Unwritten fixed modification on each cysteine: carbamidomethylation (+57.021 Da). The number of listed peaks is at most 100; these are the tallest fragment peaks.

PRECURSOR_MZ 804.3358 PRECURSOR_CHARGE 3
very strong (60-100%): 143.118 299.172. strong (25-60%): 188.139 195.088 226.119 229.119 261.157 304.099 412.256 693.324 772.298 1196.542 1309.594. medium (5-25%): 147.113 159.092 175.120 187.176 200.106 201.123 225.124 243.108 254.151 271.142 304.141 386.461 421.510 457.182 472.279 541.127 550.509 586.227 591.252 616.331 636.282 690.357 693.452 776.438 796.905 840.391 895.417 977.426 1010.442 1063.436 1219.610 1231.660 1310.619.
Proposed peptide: HGFDEWFGSPNCHFGPYDNK, probability 90%
PTMs: only the fixed ones
Formula: C110H139N29O32S
Calculated mass: 2409.9862 Da
Precursor mass error: -0.2 ppm
Explained intensity: 23%
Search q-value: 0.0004
From protein: N-acetylgalactosamine-6-sulfatase (GALNS, A0AAA9U1E9)
Taxon: Bos taurus
Neutral mass: 2409.986 Da
Peak identities: y_1 at 147.113 | immonium W at 159.092 | b_2 at 195.088 | y_2 at 261.157 | b_4 at 457.182 | b_5 at 586.227 | y_6 at 693.324 | b_6 at 772.298 | y_7 at 840.391 | b_9 at 1063.436

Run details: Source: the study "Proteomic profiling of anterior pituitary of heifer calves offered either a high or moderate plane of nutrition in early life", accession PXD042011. Origin (species): Bos taurus. Sample conditions: material: anterior pituitary; time: 21 weeks of age. Digestion enzyme: trypsin. These are HCD spectra acquired on Q Exactive HF.